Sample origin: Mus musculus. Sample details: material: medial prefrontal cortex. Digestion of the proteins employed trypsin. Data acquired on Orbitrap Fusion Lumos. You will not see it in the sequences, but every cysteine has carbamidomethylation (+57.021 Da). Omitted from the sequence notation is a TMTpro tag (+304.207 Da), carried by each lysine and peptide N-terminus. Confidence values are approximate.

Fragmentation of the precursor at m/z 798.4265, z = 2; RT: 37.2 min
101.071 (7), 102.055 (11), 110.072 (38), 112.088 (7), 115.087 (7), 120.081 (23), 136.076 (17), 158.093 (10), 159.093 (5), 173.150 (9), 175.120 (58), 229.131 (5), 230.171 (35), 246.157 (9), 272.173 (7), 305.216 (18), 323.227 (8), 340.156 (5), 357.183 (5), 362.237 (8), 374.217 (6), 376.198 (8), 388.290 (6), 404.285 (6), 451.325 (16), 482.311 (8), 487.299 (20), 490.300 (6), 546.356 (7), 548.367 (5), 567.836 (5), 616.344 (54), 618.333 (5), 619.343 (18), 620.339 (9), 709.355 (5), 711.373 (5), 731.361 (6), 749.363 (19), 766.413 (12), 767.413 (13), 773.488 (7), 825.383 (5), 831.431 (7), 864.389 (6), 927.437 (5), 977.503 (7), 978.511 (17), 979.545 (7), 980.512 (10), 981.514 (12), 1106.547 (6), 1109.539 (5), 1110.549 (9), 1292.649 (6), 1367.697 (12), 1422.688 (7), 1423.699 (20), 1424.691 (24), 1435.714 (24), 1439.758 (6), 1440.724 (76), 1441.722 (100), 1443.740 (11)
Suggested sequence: GQEFVDEIQAR (confidence 99%)
Modified residues: only the fixed ones
Elemental formula: C63[13C]7H111N17[15N]2O23
Calculated monoisotopic mass: 1594.8276 Da
Mass error: +6.8 ppm
Matched intensity: 35%
Backbone bonds with an ion: 10 of 10
Source protein: Baculoviral IAP repeat-containing protein 2 (Birc2, Q62210)
Protein positions: 334-344
Organism: Mus musculus
Stretches of unproven order: none
Peak assignments:
101.071 7 imm. Q
102.055 11 imm. E
110.072 38 unassigned
112.088 7 imm. R-NH3
115.087 7 unassigned
120.081 23 imm. F
136.076 17 unassigned
158.093 10 y1-NH3
159.093 5 unassigned
173.150 9 unassigned
175.120 58 y1
229.131 5 y2-NH3
230.171 35 unassigned
246.157 9 y2
272.173 7 unassigned
305.216 18 tag ion
323.227 8 unassigned
340.156 5 unassigned
357.183 5 y3-NH3
362.237 8 b1
374.217 6 y3
376.198 8 unassigned
388.290 6 unassigned
404.285 6 unassigned
451.325 16 unassigned
482.311 8 unassigned
487.299 20 y4
490.300 6 b2
546.356 7 unassigned
548.367 5 unassigned
567.836 5 unassigned
616.344 54 y5
618.333 5 unassigned
619.343 18 b3
620.339 9 unassigned
709.355 5 unassigned
711.373 5 unassigned
731.361 6 y6
749.363 19 unassigned
766.413 12 b4
767.413 13 unassigned
773.488 7 unassigned
825.383 5 unassigned
831.431 7 unassigned
864.389 6 unassigned
927.437 5 unassigned
977.503 7 y8
978.511 17 unassigned
979.545 7 unassigned
980.512 10 b6
981.514 12 b6 13C
1106.547 6 y9
1109.539 5 b7
1110.549 9 unassigned
1292.649 6 unassigned
1367.697 12 unassigned
1422.688 7 unassigned
1423.699 20 unassigned
1424.691 24 unassigned
1435.714 24 unassigned
1439.758 6 unassigned
1440.724 76 unassigned
1441.722 100 unassigned
1443.740 11 unassigned